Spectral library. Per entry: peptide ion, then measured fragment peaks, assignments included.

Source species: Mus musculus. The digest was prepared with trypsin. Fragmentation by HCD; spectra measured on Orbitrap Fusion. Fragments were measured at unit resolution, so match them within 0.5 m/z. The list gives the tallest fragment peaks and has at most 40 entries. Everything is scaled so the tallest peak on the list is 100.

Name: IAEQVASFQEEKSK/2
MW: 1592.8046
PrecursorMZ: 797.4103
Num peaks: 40
129.12 39 y1-H2O
130.10 16
136.10 14
147.05 18 y1
175.02 16
185.16 26 b2
201.13 13
258.11 15
329.15 17
428.30 17
442.27 25 b4
513.27 14 a5
541.26 16 b5
578.51 12
620.40 16 y5
631.69 21
662.73 15
680.40 17
681.27 19
696.61 17 y12-H2O(2+)
733.29 50
764.51 100
788.31 52 precursor-H2O(2+)
789.37 92 precursor-NH3(2+)
805.83 22
806.60 33
857.78 15
867.39 14
869.58 19
895.40 17 y7
933.72 16
937.98 27
952.71 15
982.60 49 y8
983.56 21 y8 iso1
1053.52 84 y9
1054.56 38 y9 iso1
1152.65 32 y10
1153.67 17 y10 iso1
1280.62 15 y11
Confidence: secure